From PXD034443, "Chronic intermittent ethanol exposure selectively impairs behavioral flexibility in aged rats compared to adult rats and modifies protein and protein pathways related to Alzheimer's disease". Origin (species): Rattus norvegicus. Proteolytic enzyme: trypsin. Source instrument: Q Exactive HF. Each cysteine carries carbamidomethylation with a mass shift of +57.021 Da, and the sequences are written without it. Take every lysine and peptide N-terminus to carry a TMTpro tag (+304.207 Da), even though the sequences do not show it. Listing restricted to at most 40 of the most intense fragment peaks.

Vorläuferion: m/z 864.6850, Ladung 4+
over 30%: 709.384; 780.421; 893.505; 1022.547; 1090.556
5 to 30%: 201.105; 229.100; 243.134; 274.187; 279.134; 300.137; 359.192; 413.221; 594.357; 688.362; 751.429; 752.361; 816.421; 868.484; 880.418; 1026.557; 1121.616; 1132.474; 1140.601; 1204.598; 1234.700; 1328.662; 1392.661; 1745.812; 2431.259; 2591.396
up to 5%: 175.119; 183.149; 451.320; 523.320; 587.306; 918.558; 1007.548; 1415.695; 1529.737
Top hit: AFADALEVIPMALSENSGMNPIQTM(ox)TEVR
ID confidence: 0.99
Share of listed intensity explained: 87%; Protein match: T-complex protein 1 subunit epsilon (Cct5, Q68FQ0); Residues: 450-478; Observed mass: 3454.711 Da; Order not fixed by the main ion series: A1-F2, P10-S17, G18-M19, P21-I22, T24-E27
Assigned peaks: y1 at 175.12, PM-CO internal at 201.11, PM internal at 229.10, LE internal at 243.13, y2 at 274.19, PMA internal at 300.14, IPMA internal at 413.22, b2 at 523.32, b3 at 594.36, y6-CH4SO at 688.36, b4 at 709.38, y6 at 752.36, b5 at 780.42, y7-CH4SO at 816.42, y7 at 880.42, b6 at 893.51, b7 at 1022.55, y9-CH4SO at 1026.56, y9 at 1090.56, b8 at 1121.62, y10-CH4SO at 1140.60, y10 at 1204.60, b9 at 1234.70, y12-CH4SO at 1328.66, y12 at 1392.66, y13-CH4SO at 1415.70, y14-CH4SO at 1529.74, y16-CH4SO at 1745.81